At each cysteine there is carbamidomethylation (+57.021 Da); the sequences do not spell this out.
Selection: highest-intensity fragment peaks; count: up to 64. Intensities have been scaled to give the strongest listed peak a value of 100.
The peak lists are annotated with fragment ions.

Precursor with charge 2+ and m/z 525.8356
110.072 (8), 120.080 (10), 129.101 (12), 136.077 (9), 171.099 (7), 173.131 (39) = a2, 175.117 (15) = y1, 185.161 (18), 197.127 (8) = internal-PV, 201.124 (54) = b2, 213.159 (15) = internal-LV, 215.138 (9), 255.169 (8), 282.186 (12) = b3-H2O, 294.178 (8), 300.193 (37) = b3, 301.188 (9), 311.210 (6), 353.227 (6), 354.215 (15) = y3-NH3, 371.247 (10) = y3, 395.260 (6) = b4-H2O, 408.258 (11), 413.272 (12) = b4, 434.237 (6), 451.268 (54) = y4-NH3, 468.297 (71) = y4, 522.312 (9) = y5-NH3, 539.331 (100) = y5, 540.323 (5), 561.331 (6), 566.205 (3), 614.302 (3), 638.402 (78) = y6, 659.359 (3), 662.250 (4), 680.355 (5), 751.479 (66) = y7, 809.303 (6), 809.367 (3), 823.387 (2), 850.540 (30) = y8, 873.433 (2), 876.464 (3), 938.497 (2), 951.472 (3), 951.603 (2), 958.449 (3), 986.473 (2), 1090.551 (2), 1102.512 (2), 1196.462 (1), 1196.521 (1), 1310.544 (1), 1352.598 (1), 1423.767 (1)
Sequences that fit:
  SLVLVAPPVR | very strong
Mods: none
Molecular formula: C49H87N13O12
Calculated monoisotopic mass: 1049.6597 Da
Mass error: -2.9 ppm
Intensity explained: 76%
Cleavages seen: 7 of 9
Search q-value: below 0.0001
Source protein: Receptor-type tyrosine-protein phosphatase C (PTPRC, G1T2D8)
Precursor neutral mass: 1049.657 Da
Order not fixed by the main ion series: S1-L2, P8-V9

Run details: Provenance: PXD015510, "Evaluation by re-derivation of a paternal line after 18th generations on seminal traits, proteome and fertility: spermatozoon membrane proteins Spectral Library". Material from Oryctolagus cuniculus cuniculus was analysed. Recorded for this sample: strain: paternal line R; material: spermatozoa. Digestion enzyme: trypsin. MS instrument: TripleTOF 5600.